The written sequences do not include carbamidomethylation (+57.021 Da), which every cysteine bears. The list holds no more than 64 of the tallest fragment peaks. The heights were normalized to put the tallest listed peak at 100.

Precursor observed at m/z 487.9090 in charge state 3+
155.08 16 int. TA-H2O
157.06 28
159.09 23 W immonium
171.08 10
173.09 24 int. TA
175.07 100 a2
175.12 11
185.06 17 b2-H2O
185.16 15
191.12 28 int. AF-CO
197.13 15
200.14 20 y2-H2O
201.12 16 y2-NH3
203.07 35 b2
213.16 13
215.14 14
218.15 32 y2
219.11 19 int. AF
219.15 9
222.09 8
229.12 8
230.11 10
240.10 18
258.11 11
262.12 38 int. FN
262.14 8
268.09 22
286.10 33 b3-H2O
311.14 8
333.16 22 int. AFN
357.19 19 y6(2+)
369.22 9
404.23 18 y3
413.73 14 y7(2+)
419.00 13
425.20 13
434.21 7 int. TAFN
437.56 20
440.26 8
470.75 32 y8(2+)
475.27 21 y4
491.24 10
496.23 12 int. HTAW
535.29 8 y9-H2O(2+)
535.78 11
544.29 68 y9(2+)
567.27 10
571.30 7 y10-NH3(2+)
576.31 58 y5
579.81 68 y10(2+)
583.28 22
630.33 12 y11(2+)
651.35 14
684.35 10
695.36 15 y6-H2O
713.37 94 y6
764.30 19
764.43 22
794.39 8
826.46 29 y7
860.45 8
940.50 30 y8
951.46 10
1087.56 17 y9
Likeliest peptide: DSTAFNIHTAWAK
P(correct): 99%
PTMs: none; Elemental formula: C66H96N18O20; Theoretical neutral mass: 1460.7048 Da; Intensity explained: 70%; Bonds covered: 10 of 12; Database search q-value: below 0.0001; Source protein: Outer membrane protein c (oprC, O66812); Location: 208-220; Observed mass: 1460.705 Da; Stretches of unproven order: D1-S2, A12-K13

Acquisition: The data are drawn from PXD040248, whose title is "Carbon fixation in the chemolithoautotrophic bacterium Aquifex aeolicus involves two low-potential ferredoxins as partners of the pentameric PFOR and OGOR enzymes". Derived from Aquifex aeolicus. Experimental condition: strain: VF5; material: cells; medium: SME mineral medium with thiosulfate under H2/CO2; time: late exponential phase; extract: total protein extract (5% SDS), S-Trap digestion. Proteolytic enzyme: trypsin. MS instrument: Q Exactive | fragmentation: HCD.